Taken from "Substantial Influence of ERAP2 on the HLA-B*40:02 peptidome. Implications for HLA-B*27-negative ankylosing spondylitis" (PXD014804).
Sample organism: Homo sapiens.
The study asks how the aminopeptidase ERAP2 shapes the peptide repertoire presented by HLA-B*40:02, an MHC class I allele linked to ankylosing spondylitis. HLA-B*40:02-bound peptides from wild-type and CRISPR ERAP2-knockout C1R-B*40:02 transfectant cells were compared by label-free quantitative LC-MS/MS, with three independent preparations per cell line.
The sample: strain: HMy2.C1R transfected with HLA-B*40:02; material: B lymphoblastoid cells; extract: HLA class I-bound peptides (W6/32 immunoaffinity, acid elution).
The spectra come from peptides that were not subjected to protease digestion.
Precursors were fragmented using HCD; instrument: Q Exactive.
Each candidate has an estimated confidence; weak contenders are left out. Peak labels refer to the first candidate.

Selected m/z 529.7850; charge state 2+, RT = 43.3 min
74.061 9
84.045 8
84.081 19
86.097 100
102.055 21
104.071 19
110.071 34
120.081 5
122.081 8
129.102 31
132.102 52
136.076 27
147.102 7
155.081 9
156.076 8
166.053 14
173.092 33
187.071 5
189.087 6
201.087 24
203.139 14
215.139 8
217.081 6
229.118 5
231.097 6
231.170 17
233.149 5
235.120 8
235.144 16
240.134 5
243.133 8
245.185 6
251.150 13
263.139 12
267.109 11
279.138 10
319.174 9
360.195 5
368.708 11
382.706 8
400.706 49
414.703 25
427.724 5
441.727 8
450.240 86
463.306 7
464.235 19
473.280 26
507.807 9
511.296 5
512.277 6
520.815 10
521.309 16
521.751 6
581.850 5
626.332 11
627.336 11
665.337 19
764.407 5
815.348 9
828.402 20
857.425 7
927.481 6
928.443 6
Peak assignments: y1 +L (132.102) | y2 +V (231.170) | b2 +HE (267.109) | b6 (665.337) | b7 +Y (828.402) | b7++ (414.703) | b8++ +V (464.235) | imm E-H2O (84.045) | imm K-NH3 (84.081) | imm L/I (86.097) | imm E (102.055) | imm H (110.071) | imm Y (136.076)
Best hit: HENKGVYVL
Certainty: 0.99
Other candidates: none in contention
Modified residues: none
Calculated monoisotopic mass: 1057.5556 Da
From protein: Isovaleryl-CoA dehydrogenase, mitochondrial (IVD, P26440)
Residues: 271-279
Organism: Homo sapiens